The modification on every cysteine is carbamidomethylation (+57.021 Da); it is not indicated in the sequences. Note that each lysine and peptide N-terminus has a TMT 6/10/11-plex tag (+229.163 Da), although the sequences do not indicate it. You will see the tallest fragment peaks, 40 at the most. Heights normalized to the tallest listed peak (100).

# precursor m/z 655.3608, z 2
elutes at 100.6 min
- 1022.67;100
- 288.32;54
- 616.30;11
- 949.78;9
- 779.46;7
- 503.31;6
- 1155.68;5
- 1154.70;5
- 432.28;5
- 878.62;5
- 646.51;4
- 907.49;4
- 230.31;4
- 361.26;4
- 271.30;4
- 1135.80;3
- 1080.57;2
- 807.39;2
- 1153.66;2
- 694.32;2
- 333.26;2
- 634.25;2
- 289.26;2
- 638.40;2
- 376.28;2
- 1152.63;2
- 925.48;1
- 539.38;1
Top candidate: MAALYQDLR - 99%
Modified residues: only the fixed ones
Elemental formula: C55[13C]4H97N14[15N]O16S
Error: +0.6 ppm
Matched intensity: 88%
Cleavages seen: 8 of 8
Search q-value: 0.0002
Source protein: N-terminal acetyltransferase A complex auxiliary subunit NAA15 (PAPYR_9584, A0ABQ8UAQ7)
Residues: 292-300
Measured neutral mass: 1308.707 Da
Order not shown by the fragments: none
Peak identities: 271.30 y2-NH3, 288.32 y2, 333.26 a1, 361.26 b1, 432.28 b2, 503.31 b3, 616.30 b4, 646.51 precursor-H2O²⁺, 694.32 y5, 779.46 b5, 807.39 y6, 878.62 y7, 907.49 b6, 949.78 y8, 1022.67 b7, 1135.80 b8

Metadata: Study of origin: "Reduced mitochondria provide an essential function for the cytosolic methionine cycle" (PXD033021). Species of origin: Paratrimastix pyriformis. Sample conditions: material: cells; tmt channels: differential centrifugation subcellular fractions (LOPIT). The protein sample was treated with trypsin for digestion. Spectra were acquired by CID fragmentation; the instrument was Orbitrap Fusion. Expect fragment mass errors of up to 0.5 m/z.